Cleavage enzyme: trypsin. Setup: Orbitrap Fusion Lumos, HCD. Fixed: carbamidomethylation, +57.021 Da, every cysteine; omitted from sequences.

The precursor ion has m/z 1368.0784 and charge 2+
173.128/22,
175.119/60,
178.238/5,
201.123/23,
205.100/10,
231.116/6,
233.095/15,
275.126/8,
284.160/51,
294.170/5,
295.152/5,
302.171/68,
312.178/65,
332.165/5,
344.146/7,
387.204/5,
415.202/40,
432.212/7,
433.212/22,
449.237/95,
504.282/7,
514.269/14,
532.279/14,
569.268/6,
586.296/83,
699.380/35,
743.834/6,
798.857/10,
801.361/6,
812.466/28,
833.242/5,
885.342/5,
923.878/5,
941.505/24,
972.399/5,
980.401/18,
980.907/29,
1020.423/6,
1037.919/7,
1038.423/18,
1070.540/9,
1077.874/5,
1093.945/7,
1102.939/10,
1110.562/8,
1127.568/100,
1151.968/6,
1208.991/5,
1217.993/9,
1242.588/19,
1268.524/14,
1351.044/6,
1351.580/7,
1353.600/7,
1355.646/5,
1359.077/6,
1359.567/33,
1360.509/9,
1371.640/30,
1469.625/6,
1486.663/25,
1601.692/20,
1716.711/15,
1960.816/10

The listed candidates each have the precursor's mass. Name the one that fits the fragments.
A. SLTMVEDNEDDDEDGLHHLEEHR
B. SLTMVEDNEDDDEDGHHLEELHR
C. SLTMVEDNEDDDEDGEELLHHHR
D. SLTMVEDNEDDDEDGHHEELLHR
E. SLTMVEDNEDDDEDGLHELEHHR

C - SLTMVEDNEDDDEDGEELLHHHR. Totals of matched b and y ions: 18 for A, 18 for B, 22 for C, 18 for D and 19 for E.

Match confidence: 99%
Annotation:
  173.128 a2
  175.119 y1
  201.123 b2
  205.100 int. TM-CO
  231.116 int. MV
  233.095 int. TM
  275.126 int. HH
  284.160 b3-H2O
  295.152 y2-NH3
  302.171 b3
  312.178 y2
  332.165 int. TMV
  344.146 int. VED
  415.202 b4-H2O
  432.212 y3-NH3
  433.212 b4
  449.237 y3
  504.282 a5
  514.269 b5-H2O
  532.279 b5
  569.268 y4-NH3
  586.296 y4
  699.380 y5
  743.834 y12++
  812.466 y6
  941.505 y7
  980.401 y16++
  980.907 y16++ iso1
  1037.919 y17++
  1070.540 y8
  1127.568 y9
  1151.968 y19++
  1208.991 y20-NH3++
  1242.588 y10
  1359.077 prec-H2O++
  1359.567 prec-NH3++
  1371.640 y11
  1469.625 y12-NH3
  1486.663 y12
  1601.692 y13
  1716.711 y14